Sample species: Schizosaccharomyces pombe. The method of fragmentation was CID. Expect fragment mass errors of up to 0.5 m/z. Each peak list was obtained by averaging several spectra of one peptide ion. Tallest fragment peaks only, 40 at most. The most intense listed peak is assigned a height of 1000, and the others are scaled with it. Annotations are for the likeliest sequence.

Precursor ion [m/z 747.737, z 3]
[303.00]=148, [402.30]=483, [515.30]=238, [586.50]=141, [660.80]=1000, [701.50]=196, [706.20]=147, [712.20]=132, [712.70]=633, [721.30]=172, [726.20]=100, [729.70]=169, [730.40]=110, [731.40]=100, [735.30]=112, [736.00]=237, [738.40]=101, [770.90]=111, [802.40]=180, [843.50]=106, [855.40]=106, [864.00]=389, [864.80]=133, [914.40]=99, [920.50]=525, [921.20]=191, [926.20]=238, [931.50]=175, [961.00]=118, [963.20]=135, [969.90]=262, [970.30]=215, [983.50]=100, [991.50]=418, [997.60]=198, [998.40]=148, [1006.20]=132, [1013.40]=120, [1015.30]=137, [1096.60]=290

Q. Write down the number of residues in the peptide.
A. It contains 21 residues.

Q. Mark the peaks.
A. 303.00 = y2+, 402.30 = y3+, 515.30 = y4+, 586.50 = y5+, 701.50 = y6+, 770.90 = b15++ or y15-H2O++, 802.40 = y7+, 855.40 = b8+, 864.00 = b17++, 914.40 = y8-NH3+, 920.50 = b18++, 931.50 = y8+, 961.00 = b19-H2O++, 969.90 = b19++, 997.60 = b10+, 998.40 = b10+ M+1, 1006.20 = y19-H2O++, 1015.30 = y19++, 1096.60 = b11+

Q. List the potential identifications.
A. VLLLDEATAAVDVETDAIVQR
ID confidence: confident, 99%

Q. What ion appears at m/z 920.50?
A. It is b18++ at m/z 920.50: the first 18 residues (VLLLDEATAAVDVETDAI), charge 2+.

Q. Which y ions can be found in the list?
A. y2, y3, y4, y5, y6, y7, y8 and y19.

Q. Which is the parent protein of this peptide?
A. ATP-binding cassette transporter abc2 (abc2, Q10185), residues 1396 to 1416.

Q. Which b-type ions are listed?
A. b8, b10, b11, b17, b18 and b19.